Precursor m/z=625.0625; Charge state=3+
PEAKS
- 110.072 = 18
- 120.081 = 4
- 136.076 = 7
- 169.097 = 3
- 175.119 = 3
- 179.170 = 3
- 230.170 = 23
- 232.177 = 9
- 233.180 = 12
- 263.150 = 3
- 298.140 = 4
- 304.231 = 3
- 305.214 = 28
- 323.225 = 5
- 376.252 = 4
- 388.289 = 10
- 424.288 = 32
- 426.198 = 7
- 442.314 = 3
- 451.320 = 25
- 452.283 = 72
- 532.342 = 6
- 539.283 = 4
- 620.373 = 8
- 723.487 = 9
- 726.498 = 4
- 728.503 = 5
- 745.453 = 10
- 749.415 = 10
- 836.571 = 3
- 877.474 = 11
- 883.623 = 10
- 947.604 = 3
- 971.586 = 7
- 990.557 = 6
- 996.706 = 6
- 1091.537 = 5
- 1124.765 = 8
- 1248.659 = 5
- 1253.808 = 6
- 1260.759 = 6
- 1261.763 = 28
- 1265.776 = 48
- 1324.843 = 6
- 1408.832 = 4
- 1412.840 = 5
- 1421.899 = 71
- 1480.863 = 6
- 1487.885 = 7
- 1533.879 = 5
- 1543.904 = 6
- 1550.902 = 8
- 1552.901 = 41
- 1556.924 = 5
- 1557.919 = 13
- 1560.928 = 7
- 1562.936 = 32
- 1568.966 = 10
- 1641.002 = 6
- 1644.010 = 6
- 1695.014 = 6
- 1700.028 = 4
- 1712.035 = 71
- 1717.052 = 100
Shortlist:
1) [TMTpro]-AMLEQLK[TMTpro]K[TMTpro], 90%
Modifications: a TMTpro tag on the N-terminus, a TMTpro tag on K7 and a TMTpro tag on K8
Chemical formula: C66[13C]21H152N14[15N]6O21S
Calculated mass: 1872.1688 Da
Error: -1.7 ppm
Share of listed intensity explained: 14%
Backbone bonds with an ion: 6 of 7
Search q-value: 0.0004
Source protein: Sodium channel protein (LOC103053423, A0A9F5IZ72)
Protein positions: 438-445
Order taken from the database: M2-L3
Matched peaks: 305.214 whole tag, 376.252 b1, 442.314 y2++, 451.320 y1, 620.373 b3, 749.415 b4, 877.474 b5, 883.623 y2, 990.557 b6, 996.706 y3, 1124.765 y4, 1253.808 y5

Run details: The biological material was derived from Python bivittatus. Recorded for this sample: material: heart ventricle tissue; mixed: pooled feeding timepoints (TMT multiplex). Protein digestion was performed with trypsin. The data come from Q Exactive HF-X. These are deconvoluted peaks, so an ion of higher charge, the precursor included, can appear at its 1+ m/z.